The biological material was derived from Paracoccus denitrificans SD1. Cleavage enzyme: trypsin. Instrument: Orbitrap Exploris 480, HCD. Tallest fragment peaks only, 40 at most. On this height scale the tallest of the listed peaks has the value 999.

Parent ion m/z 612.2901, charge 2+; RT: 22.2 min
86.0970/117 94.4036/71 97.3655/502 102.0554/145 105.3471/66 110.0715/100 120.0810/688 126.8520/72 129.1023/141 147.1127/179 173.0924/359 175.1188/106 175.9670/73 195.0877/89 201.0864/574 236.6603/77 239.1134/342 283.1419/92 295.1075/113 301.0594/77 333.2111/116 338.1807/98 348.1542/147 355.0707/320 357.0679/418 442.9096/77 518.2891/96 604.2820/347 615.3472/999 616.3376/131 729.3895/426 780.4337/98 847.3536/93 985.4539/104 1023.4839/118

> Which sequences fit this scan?
AEFM[Oxidation]NPGQSVK
Confidence: secure

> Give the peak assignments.
147.1127	y(1)
333.2111	y(3)
518.2891	y(5)
615.3472	y(6)
729.3895	y(7)
1023.4839	y(9)
201.0864	b(2)
348.1542	b(3)
129.1023	y(1)-H2O
173.0924	a(2)
295.1075	internal-FM[Oxidation]
102.0554	Imm-E
120.0810	Imm-F

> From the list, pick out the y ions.
y1, y3, y5, y6, y7 and y9.